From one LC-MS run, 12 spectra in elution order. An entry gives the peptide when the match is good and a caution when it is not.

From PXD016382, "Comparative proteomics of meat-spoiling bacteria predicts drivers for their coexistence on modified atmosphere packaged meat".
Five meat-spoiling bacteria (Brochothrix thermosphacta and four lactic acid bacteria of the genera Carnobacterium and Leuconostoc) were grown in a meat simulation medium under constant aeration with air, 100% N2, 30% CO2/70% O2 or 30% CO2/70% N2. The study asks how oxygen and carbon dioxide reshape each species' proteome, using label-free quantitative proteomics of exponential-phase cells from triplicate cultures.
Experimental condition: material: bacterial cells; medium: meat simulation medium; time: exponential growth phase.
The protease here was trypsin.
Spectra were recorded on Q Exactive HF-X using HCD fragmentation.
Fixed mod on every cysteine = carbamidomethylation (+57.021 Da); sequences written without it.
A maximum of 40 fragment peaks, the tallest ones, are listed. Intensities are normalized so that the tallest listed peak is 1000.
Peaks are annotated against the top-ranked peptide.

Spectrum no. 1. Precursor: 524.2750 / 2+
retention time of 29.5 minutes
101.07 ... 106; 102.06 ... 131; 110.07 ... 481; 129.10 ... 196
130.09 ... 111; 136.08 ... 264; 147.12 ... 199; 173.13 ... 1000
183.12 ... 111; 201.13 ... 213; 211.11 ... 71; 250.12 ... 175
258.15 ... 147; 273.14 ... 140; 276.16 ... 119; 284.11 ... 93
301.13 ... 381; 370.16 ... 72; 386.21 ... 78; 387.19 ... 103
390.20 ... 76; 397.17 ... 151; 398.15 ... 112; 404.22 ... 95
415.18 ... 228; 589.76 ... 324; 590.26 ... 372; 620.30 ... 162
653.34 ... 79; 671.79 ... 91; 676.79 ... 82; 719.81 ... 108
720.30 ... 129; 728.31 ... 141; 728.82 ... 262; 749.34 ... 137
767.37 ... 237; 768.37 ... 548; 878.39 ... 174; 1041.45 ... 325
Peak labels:
y1-NH3	130.09
y1	147.12
Proposed sequence: SQESVVVDGK
Confidence in the match: 55%

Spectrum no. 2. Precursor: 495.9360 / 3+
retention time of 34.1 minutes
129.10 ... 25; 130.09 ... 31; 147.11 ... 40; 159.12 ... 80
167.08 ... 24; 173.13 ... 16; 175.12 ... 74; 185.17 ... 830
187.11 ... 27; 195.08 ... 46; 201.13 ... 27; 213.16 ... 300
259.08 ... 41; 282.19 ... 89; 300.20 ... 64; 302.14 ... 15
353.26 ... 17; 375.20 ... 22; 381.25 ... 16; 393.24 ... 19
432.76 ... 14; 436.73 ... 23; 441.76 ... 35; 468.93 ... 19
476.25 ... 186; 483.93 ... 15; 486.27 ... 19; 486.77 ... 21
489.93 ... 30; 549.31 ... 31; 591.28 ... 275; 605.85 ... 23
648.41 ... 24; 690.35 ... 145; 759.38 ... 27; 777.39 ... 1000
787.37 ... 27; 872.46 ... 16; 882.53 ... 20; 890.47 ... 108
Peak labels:
y1-H2O	129.10
y1-NH3	130.09
y1	147.11
b2-NH3	259.08
y7(2+)	393.24
y8-H2O(2+)	432.76
y8(2+)	441.76
prec-H2O(3+)	489.93
y10(2+)	549.31
y11(2+)	605.85
y6	648.41
y8	882.53
Proposed sequence: QM(+15.99)ITNPHTISSIK
Confidence in the match: 90%
Molecular formula: C63H108N18O21S
Calculated monoisotopic mass: 1484.7657 Da
Intensity explained: 9%
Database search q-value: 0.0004
Further peaks fit a co-eluting peptide: VLSVDTAER, charge 2, m/z 495.27; its peaks: y1 175.12, b2 213.16, b3 300.20, y3 375.20, y4 476.25, y5 591.28, y6 690.35, y7 777.39, y8 890.47

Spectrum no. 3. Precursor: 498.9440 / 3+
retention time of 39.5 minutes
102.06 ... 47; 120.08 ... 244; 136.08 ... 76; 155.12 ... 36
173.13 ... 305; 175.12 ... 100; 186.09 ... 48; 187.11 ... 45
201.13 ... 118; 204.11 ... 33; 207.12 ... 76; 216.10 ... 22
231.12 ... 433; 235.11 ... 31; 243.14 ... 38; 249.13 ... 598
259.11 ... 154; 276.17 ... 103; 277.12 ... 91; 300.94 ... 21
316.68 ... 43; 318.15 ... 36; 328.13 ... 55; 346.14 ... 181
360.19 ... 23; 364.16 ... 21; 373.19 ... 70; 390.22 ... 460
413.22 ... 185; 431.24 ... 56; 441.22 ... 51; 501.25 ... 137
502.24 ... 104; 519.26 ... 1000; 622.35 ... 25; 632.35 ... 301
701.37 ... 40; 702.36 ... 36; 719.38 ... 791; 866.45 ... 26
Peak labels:
imm(F)	120.08
imm(Y)	136.08
y2-NH3	201.13
a2	207.12
b2	235.11
b3-NH3	346.14
Proposed sequence: AYQISQFDKPVAK
Confidence in the match: 60%

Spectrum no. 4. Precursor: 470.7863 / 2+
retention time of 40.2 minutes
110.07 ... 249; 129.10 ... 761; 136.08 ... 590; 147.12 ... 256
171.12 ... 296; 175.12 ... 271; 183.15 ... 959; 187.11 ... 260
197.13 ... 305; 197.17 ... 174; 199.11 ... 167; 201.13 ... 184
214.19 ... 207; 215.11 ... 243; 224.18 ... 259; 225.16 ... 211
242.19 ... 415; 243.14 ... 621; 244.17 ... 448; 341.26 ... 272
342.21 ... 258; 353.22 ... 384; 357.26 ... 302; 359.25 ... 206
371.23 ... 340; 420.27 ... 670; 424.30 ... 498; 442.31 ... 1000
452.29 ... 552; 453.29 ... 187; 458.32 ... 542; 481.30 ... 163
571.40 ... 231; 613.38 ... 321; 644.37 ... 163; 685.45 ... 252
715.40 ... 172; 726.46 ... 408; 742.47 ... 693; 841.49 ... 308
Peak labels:
y1-H2O	129.10
y1	147.12
a2	187.11
b2	215.11
y2-H2O	242.19
y3	357.26
y6	613.38
y7	726.46
y8	841.49
Proposed sequence: VDLANAPIK
Confidence in the match: 90%
Molecular formula: C42H73N11O13
Calculated monoisotopic mass: 939.5389 Da
Intensity explained: 22%
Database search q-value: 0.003
Further peaks fit a co-eluting peptide: TPGNIVAIR, charge 2, m/z 470.78; its peaks: y1 175.12, b2 199.11, y3 359.25, y4 458.32, y5 571.40, y6 685.45, y7 742.47

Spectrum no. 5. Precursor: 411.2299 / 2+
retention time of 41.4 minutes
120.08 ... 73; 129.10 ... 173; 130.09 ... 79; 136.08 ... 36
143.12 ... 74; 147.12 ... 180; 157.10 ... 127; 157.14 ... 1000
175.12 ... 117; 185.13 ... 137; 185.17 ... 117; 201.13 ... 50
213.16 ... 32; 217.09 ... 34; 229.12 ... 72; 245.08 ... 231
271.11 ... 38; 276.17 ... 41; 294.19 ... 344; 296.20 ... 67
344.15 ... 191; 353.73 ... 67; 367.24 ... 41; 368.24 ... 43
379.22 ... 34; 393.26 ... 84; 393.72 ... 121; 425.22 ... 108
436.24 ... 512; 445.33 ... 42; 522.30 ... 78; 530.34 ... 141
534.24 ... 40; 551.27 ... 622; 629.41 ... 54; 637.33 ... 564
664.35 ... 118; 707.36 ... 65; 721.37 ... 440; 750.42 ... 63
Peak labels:
imm(F)	120.08
y1-H2O	129.10
y1-NH3	130.09
y1	147.12
a2	157.14
b2	185.13
int ID-CO	201.13
int DE-CO	217.09
int ID	229.12
int DE	245.08
y2-H2O	276.17
y2	294.19
int DEV	344.15
y3	393.26
y4	522.30
y5	637.33
y6	750.42
Proposed sequence: AIDEVFK
Confidence in the match: 99%
Molecular formula: C38H60N8O12
Calculated monoisotopic mass: 820.4331 Da
Intensity explained: 53%
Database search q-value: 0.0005

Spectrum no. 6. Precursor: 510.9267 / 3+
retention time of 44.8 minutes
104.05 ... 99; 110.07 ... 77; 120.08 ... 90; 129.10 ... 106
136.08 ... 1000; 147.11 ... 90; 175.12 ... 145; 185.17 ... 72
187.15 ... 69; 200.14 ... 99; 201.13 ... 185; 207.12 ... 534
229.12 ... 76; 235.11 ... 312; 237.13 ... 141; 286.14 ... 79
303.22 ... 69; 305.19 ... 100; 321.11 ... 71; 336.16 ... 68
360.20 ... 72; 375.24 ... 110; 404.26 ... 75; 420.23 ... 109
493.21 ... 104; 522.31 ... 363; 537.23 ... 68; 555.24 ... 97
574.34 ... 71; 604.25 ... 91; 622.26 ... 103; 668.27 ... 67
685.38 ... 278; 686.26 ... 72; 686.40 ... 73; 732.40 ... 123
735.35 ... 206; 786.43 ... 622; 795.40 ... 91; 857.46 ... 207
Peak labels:
imm(M)	104.05
imm(H)	110.07
y1-H2O	129.10
y1	147.11
y3	305.19
y4	404.26
b5-H2O	537.23
b5	555.24
b6-H2O	668.27
y7	732.40
Proposed sequence: HQMASMIDNVVTGK
Confidence in the match: 90%
Molecular formula: C63H107N19O21S2
Calculated monoisotopic mass: 1529.7330 Da
Intensity explained: 14%
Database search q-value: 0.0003

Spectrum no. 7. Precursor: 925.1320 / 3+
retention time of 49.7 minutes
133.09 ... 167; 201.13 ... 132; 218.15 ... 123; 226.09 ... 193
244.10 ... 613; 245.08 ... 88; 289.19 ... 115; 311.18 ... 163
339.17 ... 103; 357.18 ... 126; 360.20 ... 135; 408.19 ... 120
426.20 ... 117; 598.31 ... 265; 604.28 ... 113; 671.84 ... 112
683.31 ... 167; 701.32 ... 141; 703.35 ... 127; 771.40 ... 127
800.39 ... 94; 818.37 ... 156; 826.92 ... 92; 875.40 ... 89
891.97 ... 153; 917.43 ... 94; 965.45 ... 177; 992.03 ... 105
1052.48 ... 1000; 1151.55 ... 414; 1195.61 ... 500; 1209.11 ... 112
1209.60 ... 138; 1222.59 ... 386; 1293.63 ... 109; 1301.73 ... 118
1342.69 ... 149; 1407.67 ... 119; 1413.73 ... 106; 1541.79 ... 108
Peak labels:
y2-NH3	201.13
y2	218.15
b2-H2O	226.09
b2	244.10
y3	289.19
b3-H2O	339.17
b3	357.18
b4-H2O	426.20
y11(2+)	598.31
y12(2+)	671.84
y15(2+)	771.40
y17(2+)	891.97
y19(2+)	992.03
y11	1195.61
y23(2+)	1209.11
y12	1342.69
y13	1413.73
y15	1541.79
Proposed sequence: ENISAEM(+15.99)TVIQGAAFPDSHEEVIAAK
Confidence in the match: 90%
Molecular formula: C119H189N31O43S
Calculated monoisotopic mass: 2772.3276 Da
Intensity explained: 44%
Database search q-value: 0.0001

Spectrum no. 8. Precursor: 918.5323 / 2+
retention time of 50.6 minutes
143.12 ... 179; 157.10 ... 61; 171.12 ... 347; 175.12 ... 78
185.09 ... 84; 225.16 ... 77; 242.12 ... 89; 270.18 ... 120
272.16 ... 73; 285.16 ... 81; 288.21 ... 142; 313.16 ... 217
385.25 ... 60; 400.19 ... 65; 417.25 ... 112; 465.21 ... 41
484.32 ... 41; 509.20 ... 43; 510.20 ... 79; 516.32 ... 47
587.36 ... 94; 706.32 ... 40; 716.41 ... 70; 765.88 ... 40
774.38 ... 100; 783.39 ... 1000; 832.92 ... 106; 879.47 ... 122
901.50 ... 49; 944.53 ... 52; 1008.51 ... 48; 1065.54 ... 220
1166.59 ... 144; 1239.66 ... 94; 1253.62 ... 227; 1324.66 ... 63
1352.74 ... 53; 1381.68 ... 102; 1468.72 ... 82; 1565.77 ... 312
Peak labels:
y1	175.12
b3	272.16
y2	288.21
b4	385.25
b5	484.32
y9	944.53
y12	1239.66
y13	1352.74
Proposed sequence: TVAIVIGTHGASAEQLLR
Confidence in the match: 90%
Molecular formula: C80H138N24O25
Calculated monoisotopic mass: 1835.0265 Da
Intensity explained: 12%
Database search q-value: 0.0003
Further peaks fit a co-eluting peptide: GIVPSGASTGEYEAVELR, charge 2, m/z 917.98; its peaks: b2 171.12, b3 270.18, y3 417.25, y4 516.32, y5 587.36, y6 716.41, y7 879.47, y8 1008.51, y9 1065.54, y10 1166.59, y11 1253.62, y12 1324.66, y13 1381.68, y14 1468.72, y15 1565.77

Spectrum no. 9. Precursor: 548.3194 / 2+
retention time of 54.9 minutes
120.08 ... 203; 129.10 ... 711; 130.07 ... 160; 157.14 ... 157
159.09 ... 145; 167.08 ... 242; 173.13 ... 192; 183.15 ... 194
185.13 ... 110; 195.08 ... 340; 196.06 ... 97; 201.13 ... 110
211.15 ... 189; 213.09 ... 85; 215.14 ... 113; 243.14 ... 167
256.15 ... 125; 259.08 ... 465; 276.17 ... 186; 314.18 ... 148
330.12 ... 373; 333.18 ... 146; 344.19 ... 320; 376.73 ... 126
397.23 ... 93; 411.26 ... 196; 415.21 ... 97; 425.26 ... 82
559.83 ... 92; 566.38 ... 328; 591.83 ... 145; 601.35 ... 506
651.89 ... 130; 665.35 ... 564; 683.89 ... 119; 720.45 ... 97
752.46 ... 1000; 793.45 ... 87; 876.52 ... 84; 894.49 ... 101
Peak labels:
imm(W)	159.09
y3	344.19
b6(2+)	376.73
int WPL	397.23
b7(2+)	425.26
b5	566.38
b6	752.46
Proposed sequence: KPQIVWPLD
Confidence in the match: 90%
Molecular formula: C53H82N12O13
Calculated monoisotopic mass: 1094.6124 Da
Intensity explained: 24%
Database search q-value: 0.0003

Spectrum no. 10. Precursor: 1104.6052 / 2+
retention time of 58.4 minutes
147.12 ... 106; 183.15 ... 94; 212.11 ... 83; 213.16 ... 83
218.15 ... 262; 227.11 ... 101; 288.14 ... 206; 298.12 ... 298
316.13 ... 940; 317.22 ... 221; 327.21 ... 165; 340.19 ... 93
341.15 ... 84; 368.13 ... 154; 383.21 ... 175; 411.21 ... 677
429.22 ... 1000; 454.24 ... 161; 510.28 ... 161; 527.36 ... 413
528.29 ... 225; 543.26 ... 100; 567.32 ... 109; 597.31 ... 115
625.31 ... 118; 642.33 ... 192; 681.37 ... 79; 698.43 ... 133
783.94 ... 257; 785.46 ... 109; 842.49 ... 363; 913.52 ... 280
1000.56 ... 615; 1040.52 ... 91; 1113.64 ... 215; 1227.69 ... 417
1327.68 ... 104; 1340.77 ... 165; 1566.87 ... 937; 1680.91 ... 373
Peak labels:
y1	147.12
int NP	212.11
int LV	213.16
y2	218.15
int PE	227.11
a2	288.14
b2-H2O	298.12
b2	316.13
y3	317.22
int LVN	327.21
int PEL	340.19
int NPE	341.15
b3-H2O	411.21
b3	429.22
int NPEL	454.24
b4-H2O	510.28
y5	527.36
b4	528.29
int PELNL	567.32
b5-NH3	625.31
b5	642.33
y7	698.43
y16(2+)	783.94
y8	785.46
y9	842.49
y10	913.52
y11	1000.56
y12	1113.64
y13	1227.69
y14	1340.77
y16	1566.87
y17	1680.91
Proposed sequence: EWLVNPELNLSAGSGNPIVAK
Confidence in the match: 99%
Molecular formula: C99H158N26O31
Calculated monoisotopic mass: 2207.1586 Da
Intensity explained: 91%
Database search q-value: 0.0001

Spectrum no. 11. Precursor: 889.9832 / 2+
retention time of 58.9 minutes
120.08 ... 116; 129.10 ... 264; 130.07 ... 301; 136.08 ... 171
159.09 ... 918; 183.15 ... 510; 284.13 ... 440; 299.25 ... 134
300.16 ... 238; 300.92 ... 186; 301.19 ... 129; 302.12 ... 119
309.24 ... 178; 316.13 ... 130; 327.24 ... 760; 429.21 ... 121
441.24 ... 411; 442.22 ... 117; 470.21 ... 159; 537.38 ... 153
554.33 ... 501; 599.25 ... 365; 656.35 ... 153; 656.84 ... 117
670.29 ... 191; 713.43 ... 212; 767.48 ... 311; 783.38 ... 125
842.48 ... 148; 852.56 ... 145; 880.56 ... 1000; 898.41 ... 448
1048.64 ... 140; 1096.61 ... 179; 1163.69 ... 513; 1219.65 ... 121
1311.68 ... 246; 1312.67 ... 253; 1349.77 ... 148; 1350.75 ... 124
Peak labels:
imm(F)	120.08
b3	300.16
b4-H2O	429.21
y11	1219.65
Proposed sequence: DALFLSINDSTSVIQR
Confidence in the match: 60%

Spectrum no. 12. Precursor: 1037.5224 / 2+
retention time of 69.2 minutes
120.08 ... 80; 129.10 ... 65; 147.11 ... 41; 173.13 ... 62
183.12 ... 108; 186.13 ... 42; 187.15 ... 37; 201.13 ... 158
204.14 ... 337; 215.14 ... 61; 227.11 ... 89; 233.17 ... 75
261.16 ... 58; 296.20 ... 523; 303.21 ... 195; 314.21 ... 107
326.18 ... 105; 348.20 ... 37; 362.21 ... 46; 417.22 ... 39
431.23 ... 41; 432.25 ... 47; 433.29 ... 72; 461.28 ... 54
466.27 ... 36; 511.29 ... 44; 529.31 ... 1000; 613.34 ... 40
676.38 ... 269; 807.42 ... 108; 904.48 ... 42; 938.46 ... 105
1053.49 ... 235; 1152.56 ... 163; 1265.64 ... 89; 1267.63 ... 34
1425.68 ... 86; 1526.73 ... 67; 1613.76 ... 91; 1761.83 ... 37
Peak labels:
imm(F)	120.08
y1-H2O	129.10
y1	147.11
a2	173.13
b2-H2O	183.12
y2-H2O	186.13
int TI-CO	187.15
b2	201.13
y2	204.14
int TI	215.14
int PE	227.11
int IF-CO	233.17
int IF	261.16
b3-H2O	296.20
y3	303.21
b3	314.21
int PEV	326.18
int IFS	348.20
int TIF	362.21
y4	432.25
a4	433.29
b4	461.28
y5-H2O	511.29
y5	529.31
y6	676.38
y7	807.42
b8-H2O	904.48
y8	938.46
y9	1053.49
y10	1152.56
y11	1265.64
b11	1267.63
y12	1425.68
y13	1526.73
y14	1613.76
Proposed sequence: VTIFSTCLVDMMFPEVGK
Confidence in the match: 99%
Molecular formula: C93H148N20O27S3
Calculated monoisotopic mass: 2072.9985 Da
Intensity explained: 96%
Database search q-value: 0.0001